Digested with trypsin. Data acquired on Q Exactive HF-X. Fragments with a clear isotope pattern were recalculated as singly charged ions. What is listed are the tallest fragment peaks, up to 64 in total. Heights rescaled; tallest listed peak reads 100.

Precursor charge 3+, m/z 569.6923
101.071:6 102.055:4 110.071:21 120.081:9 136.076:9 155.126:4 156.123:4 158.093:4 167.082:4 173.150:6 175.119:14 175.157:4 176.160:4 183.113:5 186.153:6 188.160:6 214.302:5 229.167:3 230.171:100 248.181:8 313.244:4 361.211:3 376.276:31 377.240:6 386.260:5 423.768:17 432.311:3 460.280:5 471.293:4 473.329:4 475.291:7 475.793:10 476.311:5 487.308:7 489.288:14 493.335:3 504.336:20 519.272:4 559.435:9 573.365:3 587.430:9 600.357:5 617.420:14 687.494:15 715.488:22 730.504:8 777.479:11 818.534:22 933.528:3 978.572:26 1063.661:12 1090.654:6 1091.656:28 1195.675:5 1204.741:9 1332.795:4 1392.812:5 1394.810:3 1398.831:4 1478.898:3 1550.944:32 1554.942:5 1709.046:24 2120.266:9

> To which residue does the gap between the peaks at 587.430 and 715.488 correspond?
The residue mass of glutamine (Q) is 128.059, which matches the gap of 128.058.

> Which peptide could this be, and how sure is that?
  [+229.1629]-K[+229.1629]QMMLIQK[+229.1629] | 0.99

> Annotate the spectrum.
376.276 y1
504.336 y2
617.420 y3
730.504 y4
587.430 b1
715.488 b2
423.768 b3^2+
489.288 b4^2+
1090.654 b5
487.308 y2-NH3
559.435 a1
687.494 a2
818.534 a3
101.071 Q immonium
230.171 tag ion

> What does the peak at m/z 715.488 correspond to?
The peak at m/z 715.488 is b2: the first 2 residues (KQ), charge 1+.